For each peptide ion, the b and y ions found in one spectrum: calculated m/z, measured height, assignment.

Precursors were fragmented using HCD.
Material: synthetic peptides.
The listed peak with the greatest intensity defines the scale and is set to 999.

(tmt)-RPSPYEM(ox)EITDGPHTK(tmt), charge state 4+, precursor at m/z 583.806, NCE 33
```text
  193.639 <20> = b1++
  285.682 <30> = b3++
  307.695 <310> = y3++
  356.221 <120> = y4++
  376.276 <240> = y1
  384.732 <999> = y5++
  386.271 <30> = b1
  415.740 <40> = b5++
  442.245 <50> = y6++
  477.323 <569> = y2
  480.261 <140> = b6++
  492.769 <70> = y7++
  549.311 <50> = y8++
  553.779 <50> = b7++
  613.833 <50> = y9++
  614.382 <190> = y3
  618.300 <170> = b8++
  619.300 <110> = b14+++
  652.982 <20> = b15+++
  674.842 <80> = b9++
  687.350 <40> = y10++
  711.435 <20> = y4
  725.366 <50> = b10++
  751.872 <260> = y11++
  768.457 <40> = y5
  782.879 <559> = b11++
  811.390 <210> = b12++
  883.484 <20> = y6
  959.515 <20> = b6
```

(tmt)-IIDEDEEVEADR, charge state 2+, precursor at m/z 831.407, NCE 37
```text
  175.119 <999> = y1
  290.146 <70> = y2
  343.254 <619> = b1
  361.183 <370> = y3
  456.338 <210> = b2
  490.226 <90> = y4
  571.365 <490> = b3
  589.294 <270> = y5
  700.408 <130> = b4
  718.337 <160> = y6
  815.435 <430> = b5
  847.379 <509> = y7
  944.477 <270> = b6
  962.406 <130> = y8
  1073.520 <430> = b7
  1091.449 <370> = y9
  1172.588 <90> = b8
  1206.476 <180> = y10
  1301.631 <80> = b9
  1319.560 <290> = y11
  1372.668 <20> = b10
  1487.695 <120> = b11
```

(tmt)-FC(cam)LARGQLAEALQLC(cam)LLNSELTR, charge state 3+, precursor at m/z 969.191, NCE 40
```text
  175.119 <440> = y1
  276.167 <100> = y2
  377.239 <130> = b1
  389.251 <230> = y3
  439.249 <80> = b5++
  467.760 <50> = b6++
  518.293 <150> = y4
  531.789 <120> = b7++
  537.269 <180> = b2
  588.331 <150> = b8++
  605.325 <150> = y5
  623.850 <220> = b9++
  650.353 <180> = b3
  688.371 <999> = b10++
  719.368 <280> = y6
  721.390 <260> = b4
  723.890 <779> = b11++
  765.919 <10> = y13++
  780.432 <410> = b12++
  832.452 <400> = y7
  844.461 <639> = b13++
  877.492 <40> = b5
  901.003 <170> = b14++
  934.513 <60> = b6
  945.536 <300> = y8
  981.019 <110> = b15++
  1037.561 <30> = b16++
  1062.572 <70> = b7
  1105.567 <529> = y9
  1128.610 <20> = y20++
  1175.656 <40> = b8
  1218.651 <460> = y10
  1246.693 <50> = b9
  1265.167 <40> = y22++
  1346.710 <230> = y11
  1366.227 <40> = b22++
  1375.735 <420> = b10
  1446.772 <90> = b11
  1459.794 <90> = y12
  1530.831 <110> = y13
  1559.857 <80> = b12
  1659.873 <50> = y14
  1687.915 <20> = b13
  1730.911 <30> = y15
```